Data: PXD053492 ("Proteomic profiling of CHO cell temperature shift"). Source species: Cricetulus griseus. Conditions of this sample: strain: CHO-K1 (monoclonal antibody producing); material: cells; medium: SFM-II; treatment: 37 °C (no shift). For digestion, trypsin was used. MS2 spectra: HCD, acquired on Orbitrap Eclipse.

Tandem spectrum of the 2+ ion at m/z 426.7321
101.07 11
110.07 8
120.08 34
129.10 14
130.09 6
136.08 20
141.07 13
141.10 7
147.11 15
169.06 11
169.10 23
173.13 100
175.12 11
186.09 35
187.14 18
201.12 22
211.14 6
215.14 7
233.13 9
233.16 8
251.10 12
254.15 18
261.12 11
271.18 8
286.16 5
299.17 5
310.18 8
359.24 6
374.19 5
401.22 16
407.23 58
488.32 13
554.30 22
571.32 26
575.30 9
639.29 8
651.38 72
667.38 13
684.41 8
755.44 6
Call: ANLFPYK, very strong, 99%
Modified residues: none
Formula: C42H61N9O10
Precursor error: -5.3 ppm
Share of listed intensity explained: 35%
Bonds covered: 5 of 6
Precursor neutral mass: 851.450 Da
Cleavage: one end was not made by the enzyme
Fragment matches:
407.23: y(3)
186.09: b(2)
120.08: immonium F
554.30: y(4)
136.08: immonium Y
147.11: y(1)
129.10: y(1)-H2O
667.38: y(5)
169.06: b(2)-NH3
310.18: y(2)
271.18: a(3)
130.09: y(1)-NH3
299.17: b(3)